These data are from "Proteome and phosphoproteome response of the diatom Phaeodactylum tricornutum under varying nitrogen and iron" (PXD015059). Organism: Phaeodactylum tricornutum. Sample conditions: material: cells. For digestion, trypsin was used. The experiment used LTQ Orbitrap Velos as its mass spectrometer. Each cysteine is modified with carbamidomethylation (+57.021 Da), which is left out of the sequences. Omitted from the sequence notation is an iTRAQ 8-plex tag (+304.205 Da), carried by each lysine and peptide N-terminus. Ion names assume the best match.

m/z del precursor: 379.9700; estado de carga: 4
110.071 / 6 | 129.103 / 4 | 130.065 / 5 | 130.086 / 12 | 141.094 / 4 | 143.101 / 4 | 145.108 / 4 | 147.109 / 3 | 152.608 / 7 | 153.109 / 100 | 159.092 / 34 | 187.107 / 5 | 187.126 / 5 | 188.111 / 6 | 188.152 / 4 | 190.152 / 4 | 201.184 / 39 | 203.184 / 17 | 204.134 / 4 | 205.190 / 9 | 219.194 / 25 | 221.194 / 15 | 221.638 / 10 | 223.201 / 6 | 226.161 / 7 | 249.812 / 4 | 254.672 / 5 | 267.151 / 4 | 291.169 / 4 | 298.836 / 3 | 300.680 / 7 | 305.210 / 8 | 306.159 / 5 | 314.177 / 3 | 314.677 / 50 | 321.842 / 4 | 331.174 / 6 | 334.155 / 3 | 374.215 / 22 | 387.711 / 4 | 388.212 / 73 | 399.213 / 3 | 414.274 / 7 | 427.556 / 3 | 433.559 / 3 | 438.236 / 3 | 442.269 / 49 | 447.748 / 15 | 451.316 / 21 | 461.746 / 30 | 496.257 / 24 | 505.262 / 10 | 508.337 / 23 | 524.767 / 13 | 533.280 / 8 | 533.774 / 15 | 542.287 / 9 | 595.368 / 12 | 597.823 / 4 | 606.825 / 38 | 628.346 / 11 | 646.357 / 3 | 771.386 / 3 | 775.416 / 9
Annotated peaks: 110.071: imm(H), 159.092: imm(W), 221.638: b1(2+), 226.161: y1(2+), 254.672: y2(2+), 305.210: whole tag, 306.159: internal WF-CO, 314.677: b2(2+), 334.155: internal WF, 388.212: b3(2+), 414.274: a1, 442.269: b1, 451.316: y1, 461.746: b4(2+), 496.257: b5-H2O(2+), 505.262: b5(2+), 508.337: y2, 524.767: b6-H2O(2+), 533.774: b6(2+), 595.368: y3, 628.346: b2, 775.416: b3
ID: HWFFSGK 99%
Formula: C60[13C]14H105N17[15N]2O15
Backbone bonds with an ion: 6 of 6
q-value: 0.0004
Source protein: phosphoribosylformylglycinamidine synthase (PHATRDRAFT_17772, B7FQE5)
Location: 236-242
Protein's organism: Phaeodactylum tricornutum
Measured neutral mass: 1515.851 Da
Stretches of unproven order: none